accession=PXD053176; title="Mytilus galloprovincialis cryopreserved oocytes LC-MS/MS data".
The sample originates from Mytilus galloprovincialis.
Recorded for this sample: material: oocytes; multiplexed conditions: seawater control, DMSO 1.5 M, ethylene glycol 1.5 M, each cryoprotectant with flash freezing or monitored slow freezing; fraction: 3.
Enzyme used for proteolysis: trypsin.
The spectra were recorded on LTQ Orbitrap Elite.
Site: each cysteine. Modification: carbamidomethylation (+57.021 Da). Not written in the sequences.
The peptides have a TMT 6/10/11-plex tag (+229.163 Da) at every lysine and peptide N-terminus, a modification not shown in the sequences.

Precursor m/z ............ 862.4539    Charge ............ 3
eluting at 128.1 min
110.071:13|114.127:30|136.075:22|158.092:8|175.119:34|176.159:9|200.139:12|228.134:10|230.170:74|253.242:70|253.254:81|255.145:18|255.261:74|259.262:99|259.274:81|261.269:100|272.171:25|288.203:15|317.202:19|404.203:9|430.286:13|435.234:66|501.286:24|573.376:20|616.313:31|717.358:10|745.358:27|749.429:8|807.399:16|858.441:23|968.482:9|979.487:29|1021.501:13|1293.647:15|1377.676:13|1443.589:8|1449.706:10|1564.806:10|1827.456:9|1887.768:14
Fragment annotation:
- 175.12: y(1)
- 272.17: y(2)
- 435.23: y(3)
- 979.49: y(8)
- 501.29: b(3)
- 616.31: b(4)
- 745.36: b(5)
- 858.44: b(6)
- 1021.50: b(7)
- 158.09: y(1)-NH3
- 255.15: y(2)-NH3
- 717.36: a(5)
- 136.08: immonium Y
- 230.17: tag ion
Rank 1: GVDDELYIKDTTINDYPR 99%
Modified residues: only the fixed ones
Formula: C109[13C]8H183N25[15N]2O38
Calculated monoisotopic mass: 2584.3426 Da
Share of listed intensity explained: 35%
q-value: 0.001
Measured neutral mass: 2584.340 Da